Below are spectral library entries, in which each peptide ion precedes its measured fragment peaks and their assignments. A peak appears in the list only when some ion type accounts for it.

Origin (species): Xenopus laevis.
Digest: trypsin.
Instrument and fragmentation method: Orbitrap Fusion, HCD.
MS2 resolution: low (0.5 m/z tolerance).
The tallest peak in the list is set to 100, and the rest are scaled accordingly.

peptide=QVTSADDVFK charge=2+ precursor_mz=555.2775
[129.09,77] [y1-H2O+] / [147.10,36] [y1+] / [200.13,100] [a2+] / [228.17,28] [b2+] / [294.20,41] [y2+] /
[312.19,19] [b3-NH3+] / [393.17,12] [y3+] / [416.28,14] [b4+] / [490.20,12] [y4-H2O+] / [508.14,13] [y4+] /
[546.42,56] [parent-H2O++] / [623.34,23] [y5+] / [694.26,39] [y6+] / [699.29,21] [b7-H2O+] / [781.30,44] [y7+] /
[782.31,21] [y7+ 13C] / [798.28,13] [b8-H2O+] / [882.40,56] [y8+] / [945.41,16] [b9-H2O+] / [981.42,6] [y9+]
Match probability: 0.99